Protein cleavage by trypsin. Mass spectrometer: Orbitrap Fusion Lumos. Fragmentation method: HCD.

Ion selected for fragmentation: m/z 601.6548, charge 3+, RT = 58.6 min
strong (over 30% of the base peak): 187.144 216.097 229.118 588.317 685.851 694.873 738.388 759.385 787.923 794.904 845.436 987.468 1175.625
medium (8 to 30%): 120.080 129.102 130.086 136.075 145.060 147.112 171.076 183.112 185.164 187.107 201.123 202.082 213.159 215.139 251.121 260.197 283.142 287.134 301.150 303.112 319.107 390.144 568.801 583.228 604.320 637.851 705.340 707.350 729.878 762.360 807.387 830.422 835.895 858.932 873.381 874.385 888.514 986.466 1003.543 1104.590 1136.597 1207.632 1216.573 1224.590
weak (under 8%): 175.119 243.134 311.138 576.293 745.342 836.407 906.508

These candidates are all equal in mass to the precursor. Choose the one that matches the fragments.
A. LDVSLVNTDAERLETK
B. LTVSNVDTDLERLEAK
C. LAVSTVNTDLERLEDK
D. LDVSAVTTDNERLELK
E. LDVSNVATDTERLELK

Candidate E. Matched b and y fragment ions: 6 for A, 5 for B, 2 for C, 7 for D and 13 for E.

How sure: 99%
Peak annotations: 738.39 is y13²⁺; 787.92 is y14²⁺; 845.44 is y15²⁺; 229.12 is b2; 588.32 is y10²⁺; 1175.63 is y10; 694.87 is y12²⁺; 201.12 is a2; 260.20 is y2; 1104.59 is y9; 147.11 is y1; 215.14 is int(LE-CO); 301.15 is int(VSN); 202.08 is int(SN); 129.10 is y1-H2O; 637.85 is y11²⁺; 283.14 is int(VSN-H2O); 130.09 is y1-NH3; 187.11 is int(VS); 888.51 is y7; 1003.54 is y8; 729.88 is y13-NH3²⁺; 243.13 is int(LE)